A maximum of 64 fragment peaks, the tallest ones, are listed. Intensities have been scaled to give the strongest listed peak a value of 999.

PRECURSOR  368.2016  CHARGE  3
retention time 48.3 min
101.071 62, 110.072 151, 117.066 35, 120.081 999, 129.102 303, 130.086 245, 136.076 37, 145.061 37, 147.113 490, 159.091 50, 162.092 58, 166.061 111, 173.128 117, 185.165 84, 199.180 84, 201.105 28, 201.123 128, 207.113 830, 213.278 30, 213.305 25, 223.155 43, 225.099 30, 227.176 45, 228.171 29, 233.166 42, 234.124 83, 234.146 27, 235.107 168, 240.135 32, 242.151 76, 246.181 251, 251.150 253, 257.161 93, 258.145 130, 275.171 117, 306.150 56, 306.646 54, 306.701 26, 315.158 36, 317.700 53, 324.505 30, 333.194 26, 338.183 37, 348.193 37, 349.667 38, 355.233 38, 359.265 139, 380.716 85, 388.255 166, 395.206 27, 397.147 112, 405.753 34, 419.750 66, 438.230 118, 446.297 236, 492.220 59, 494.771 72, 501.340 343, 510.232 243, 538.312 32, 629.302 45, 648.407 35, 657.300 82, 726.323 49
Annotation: 147.113 y1 +K | 246.181 y2 +V | 359.265 y3 +L | 446.297 y4 +S | 251.150 b2 +IH | 338.183 b3 +S | 395.206 b4 +G | 510.232 b5 +D | 657.300 b6 +F | 129.102 y1-18 | 130.086 y1-17 | 228.171 y2-18 | 492.220 b5-18 | 726.323 b7-18 | 223.155 a2 | 629.302 a6 | 117.066 int SG-28 | 145.061 int SG | 173.128 int SL-28 | 201.123 int SL | 207.113 int FS-28 | 225.099 int HS | 235.107 int FS | 348.193 int FSL | 397.147 int HSGD | 110.072 Imm-H | 120.081 Imm-F
Proposed sequence: IHSGDFSLVK
Estimated probability: 99%
PTMs: none
Chemical formula: C50H79N13O15
Calculated mass: 1101.5819 Da
Error: +1.0 ppm
Explained intensity: 67%
Backbone bonds with an ion: 8 of 9
Protein: Nesprin-1 (Syne1, Q6ZWR6)
Location: 2157-2166
Species: Mus musculus
Neutral mass: 1101.583 Da
Order not fixed by the main ion series: I1-H2

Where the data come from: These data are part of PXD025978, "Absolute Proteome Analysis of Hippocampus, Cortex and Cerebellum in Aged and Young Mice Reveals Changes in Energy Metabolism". Organism(s): Mus musculus. The sample: strain: C57BL/10J; extract: SDS lysate, MED FASP LysC and trypsin digest. Digest: trypsin. How were the spectra acquired? On Q Exactive HF, using HCD.